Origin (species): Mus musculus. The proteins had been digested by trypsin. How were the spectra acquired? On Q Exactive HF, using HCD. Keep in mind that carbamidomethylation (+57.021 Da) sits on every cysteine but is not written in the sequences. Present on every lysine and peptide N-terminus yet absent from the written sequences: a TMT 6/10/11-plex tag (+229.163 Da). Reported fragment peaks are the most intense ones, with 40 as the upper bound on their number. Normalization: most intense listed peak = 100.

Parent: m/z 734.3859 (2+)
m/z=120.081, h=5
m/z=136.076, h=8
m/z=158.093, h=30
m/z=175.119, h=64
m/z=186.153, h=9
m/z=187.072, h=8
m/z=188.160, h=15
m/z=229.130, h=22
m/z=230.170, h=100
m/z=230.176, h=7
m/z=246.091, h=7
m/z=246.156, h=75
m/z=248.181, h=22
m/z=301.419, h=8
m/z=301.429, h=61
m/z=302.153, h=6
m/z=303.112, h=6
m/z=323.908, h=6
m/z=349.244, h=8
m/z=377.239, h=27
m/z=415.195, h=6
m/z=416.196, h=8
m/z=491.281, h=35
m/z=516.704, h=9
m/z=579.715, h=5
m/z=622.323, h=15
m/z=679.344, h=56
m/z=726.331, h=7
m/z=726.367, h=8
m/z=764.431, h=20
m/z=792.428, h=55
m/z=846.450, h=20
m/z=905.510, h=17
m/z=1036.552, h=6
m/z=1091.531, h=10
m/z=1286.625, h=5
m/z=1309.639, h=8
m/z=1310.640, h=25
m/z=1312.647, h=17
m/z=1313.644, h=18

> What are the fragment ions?
175.119 (y1 +R) | 246.156 (y2 +A) | 846.450 (y8) | 1091.531 (y10 +NM) | 377.239 (b1 +F) | 491.281 (b2 +N) | 622.323 (b3 +M) | 679.344 (b4 +G) | 792.428 (b5 +L) | 905.510 (b6 +L) | 1036.552 (b7 +M) | 158.093 (y1-NH3) | 229.130 (y2-NH3) | 415.195 (y4-NH3) | 349.244 (a1) | 764.431 (a5) | 187.072 (GE internal) | 246.091 (NM internal) | 302.153 (MGL internal) | 303.112 (NMG internal) | 416.196 (NMGL internal) | 120.081 (imm F) | 230.170 (tag ion)

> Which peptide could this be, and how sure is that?
FNMGLLMGEAR
Estimated confidence: 99%

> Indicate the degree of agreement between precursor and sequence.
m/z (calc) = 734.3861; error = -0.3 ppm.

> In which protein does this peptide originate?
Glutamine--tRNA ligase (Qars1, Q8BML9), residues 144 to 154.

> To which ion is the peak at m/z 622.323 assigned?
Identity of m/z 622.323: b3 - the first 3 residues (FNM), charge 1+.